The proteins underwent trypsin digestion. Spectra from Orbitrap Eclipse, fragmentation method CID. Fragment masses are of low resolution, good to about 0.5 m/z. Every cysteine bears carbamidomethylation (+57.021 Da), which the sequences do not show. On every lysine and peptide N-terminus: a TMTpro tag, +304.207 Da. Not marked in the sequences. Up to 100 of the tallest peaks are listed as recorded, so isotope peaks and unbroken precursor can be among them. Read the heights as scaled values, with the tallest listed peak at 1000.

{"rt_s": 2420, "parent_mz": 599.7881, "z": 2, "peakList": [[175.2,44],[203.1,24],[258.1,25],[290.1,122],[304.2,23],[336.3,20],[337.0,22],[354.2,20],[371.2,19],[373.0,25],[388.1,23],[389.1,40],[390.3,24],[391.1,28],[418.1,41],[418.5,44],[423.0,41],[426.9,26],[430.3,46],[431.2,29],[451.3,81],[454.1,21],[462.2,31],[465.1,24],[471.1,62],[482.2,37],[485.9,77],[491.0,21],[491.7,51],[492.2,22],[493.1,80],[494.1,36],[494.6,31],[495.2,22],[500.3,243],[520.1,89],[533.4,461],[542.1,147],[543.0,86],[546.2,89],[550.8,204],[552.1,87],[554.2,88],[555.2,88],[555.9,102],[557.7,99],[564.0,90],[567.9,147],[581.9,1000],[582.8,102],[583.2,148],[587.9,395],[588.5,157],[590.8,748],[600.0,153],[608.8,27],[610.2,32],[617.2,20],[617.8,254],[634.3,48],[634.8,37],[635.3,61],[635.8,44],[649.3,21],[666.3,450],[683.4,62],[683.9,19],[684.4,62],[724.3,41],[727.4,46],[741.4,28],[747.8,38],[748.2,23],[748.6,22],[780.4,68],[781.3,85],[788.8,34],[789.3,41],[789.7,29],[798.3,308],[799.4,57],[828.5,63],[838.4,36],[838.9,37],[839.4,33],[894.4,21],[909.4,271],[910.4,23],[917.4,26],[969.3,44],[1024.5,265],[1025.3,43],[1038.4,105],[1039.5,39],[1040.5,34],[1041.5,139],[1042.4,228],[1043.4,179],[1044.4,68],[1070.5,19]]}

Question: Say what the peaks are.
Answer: [(175.2, "y1 +R"), (666.3, "y5"), (781.3, "y6 +D"), (533.4, "b2 +LD"), (780.4, "b4 +SC"), (909.4, "b5 +E"), (1024.5, "b6 +D"), (649.3, "y5-NH3"), (390.3, "a1"), (290.1, "y2 or y4^2"), (590.8, "p-H2O^2"), (910.4, "b5 isotope"), (1025.3, "b6 isotope")]

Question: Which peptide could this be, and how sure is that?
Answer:
* LDSCEDR (prob. 0.98)

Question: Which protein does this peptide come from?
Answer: NADH dehydrogenase (KY5_3851c, A0A291QAY0), residues 262 to 268.